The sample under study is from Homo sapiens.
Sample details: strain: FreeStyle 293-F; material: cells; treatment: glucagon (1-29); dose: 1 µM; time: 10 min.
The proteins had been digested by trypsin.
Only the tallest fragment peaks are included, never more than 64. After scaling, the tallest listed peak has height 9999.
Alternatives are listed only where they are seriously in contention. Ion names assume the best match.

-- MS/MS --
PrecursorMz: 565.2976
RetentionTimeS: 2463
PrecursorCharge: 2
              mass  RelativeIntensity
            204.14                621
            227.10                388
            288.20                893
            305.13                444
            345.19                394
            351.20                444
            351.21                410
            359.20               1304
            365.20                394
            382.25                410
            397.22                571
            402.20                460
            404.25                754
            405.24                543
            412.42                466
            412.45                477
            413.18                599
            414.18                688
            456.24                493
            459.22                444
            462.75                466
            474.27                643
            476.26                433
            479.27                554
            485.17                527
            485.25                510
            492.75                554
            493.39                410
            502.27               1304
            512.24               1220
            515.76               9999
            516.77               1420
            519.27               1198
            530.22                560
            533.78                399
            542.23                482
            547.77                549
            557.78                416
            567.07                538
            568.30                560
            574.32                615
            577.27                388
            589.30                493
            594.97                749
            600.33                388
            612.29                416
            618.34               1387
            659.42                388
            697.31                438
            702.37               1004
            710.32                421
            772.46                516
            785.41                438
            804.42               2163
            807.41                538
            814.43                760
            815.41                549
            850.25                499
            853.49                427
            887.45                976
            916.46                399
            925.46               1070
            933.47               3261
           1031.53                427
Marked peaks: no assignments
Peptide candidates: unknown